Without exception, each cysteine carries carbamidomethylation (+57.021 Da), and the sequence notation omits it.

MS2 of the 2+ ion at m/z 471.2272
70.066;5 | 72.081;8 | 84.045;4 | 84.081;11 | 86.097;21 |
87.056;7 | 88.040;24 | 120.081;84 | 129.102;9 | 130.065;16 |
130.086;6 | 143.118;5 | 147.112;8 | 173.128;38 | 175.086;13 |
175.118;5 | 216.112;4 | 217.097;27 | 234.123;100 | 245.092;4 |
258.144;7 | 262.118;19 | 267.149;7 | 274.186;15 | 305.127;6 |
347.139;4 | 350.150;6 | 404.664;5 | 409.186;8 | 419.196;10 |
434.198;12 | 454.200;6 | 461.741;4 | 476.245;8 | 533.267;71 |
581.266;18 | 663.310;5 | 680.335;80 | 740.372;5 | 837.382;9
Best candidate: NFFGSDRV
P(correct): 0.99
Precursor mass error: -0.5 ppm
Cleavages seen: 4 of 7
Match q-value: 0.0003
Measured neutral mass: 940.440 Da
Order not shown by the fragments: N1-F2, S5-D6, R7-V8
Peaks accounted for: a2 234.123 | immonium F 120.081 | y6 680.335 | y5 533.267 | immonium D 88.040 | b2 262.118 | y2 274.186 | immonium V 72.081 | b3 409.186 | y4 476.245 | a1 87.056 | y6-NH3 663.310 | b2-NH3 245.092

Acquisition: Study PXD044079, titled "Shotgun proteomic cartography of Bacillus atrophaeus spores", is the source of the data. Species sampled: Bacillus atrophaeus ATCC 9372. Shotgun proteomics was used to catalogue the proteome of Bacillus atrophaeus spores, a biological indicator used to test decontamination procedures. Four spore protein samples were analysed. Sample conditions: strain: ATCC 9372; material: spores; extract: SDS-PAGE single band, trypsin digest. Digestion enzyme: trypsin. The experiment used Q Exactive HF as its mass spectrometer.